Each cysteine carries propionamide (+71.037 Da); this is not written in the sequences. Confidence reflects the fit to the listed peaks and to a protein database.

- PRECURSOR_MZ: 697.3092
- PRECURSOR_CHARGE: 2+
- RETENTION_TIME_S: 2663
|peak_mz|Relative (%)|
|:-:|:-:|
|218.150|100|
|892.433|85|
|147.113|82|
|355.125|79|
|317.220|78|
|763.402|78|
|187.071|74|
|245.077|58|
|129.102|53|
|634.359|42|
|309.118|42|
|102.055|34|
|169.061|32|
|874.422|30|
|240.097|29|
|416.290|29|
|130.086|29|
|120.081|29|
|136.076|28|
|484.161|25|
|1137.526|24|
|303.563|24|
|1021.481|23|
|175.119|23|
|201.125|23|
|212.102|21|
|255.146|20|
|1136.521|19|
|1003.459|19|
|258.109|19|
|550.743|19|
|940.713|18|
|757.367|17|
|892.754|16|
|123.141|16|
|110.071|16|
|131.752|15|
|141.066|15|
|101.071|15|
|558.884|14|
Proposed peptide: EGADEEEW[+31.9898]VVAK, probability 0.90
Molecular formula: C59H88N14O25
Monoisotopic mass: 1392.6045 Da
Error: -0.5 ppm
Explained intensity: 74%
Bond coverage: 10 of 11
Source protein: EH domain containing 4 (EHD4, E1BJV0)
Position in protein: 434-445
Organism: Bos taurus
Observed mass: 1392.604 Da
Annotated peaks: 218.150 is y2, 892.433 is y7, 147.113 is y1, 355.125 is b4-18, 317.220 is y3, 763.402 is y6, 187.071 is b2, 245.077 is int. DE, 129.102 is y1-18, 634.359 is y5, 102.055 is a1, 169.061 is b2-18, 874.422 is y7-18, 240.097 is b3-18, 416.290 is y4, 130.086 is y1-17, 484.161 is b5-18, 1137.526 is y9 isotope, 1021.481 is y8, 201.125 is y2-17, 1136.521 is y9, 258.109 is b3

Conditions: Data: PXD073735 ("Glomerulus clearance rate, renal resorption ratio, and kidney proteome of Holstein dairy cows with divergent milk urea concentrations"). The sample was sourced from Bos taurus. Sample conditions: strain: German Holstein; material: kidney cortex and medulla; medium: total mixed ration, 15% crude protein. Enzymatic digestion was performed using trypsin. Analysis was carried out on Q Exactive HF.